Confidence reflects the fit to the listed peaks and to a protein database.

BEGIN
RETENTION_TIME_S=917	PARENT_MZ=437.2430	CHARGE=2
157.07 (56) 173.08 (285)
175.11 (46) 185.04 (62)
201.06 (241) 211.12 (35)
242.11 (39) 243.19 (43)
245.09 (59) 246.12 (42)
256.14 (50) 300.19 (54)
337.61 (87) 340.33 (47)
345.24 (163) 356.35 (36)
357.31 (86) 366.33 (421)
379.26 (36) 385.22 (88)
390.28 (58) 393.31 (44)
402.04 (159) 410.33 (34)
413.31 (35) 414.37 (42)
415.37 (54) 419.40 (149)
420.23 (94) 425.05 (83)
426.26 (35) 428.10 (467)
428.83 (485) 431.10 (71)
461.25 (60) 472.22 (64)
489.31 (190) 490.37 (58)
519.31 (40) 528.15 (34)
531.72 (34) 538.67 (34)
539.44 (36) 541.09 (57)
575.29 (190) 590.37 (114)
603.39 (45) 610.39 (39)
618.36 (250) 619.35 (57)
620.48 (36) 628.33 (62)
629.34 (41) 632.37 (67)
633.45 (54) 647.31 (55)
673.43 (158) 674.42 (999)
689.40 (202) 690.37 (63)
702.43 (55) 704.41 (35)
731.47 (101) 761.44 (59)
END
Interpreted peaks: 175.11 -> y1, 256.14 -> b3, 345.24 -> y3, 357.31 -> y7-H2O(2+) or a4, 366.33 -> y7(2+), 385.22 -> b4, 402.04 -> y8(2+), 428.10 -> p-H2O(2+), 489.31 -> y5, 490.37 -> y5 isotope, 610.39 -> b7-H2O, 618.36 -> y6, 619.35 -> y6 isotope, 628.33 -> b7, 731.47 -> y7
Candidate: AAIESGVAR
Estimated probability: 0.99
Other contenders: none
PTMs: none; Chemical formula: C36H64N12O13; Explained intensity: 32%; Backbone bonds with an ion: 7 of 8; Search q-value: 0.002; Neutral mass: 872.471 Da

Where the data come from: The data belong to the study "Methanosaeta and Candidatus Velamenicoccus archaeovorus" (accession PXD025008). Sample conditions: run type: fraction series; organism: Methanosaeta and Candidatus Velamenicoccus archaeovorus (enrichment culture); material: cells; medium: methanogenic medium with limonene as carbon source; fraction: gel slice 10. Protein cleavage by trypsin. Mass spectrometer: LTQ Orbitrap Velos. Fragmentation method: CID. Low-resolution MS/MS; allow 0.5 m/z on fragment masses.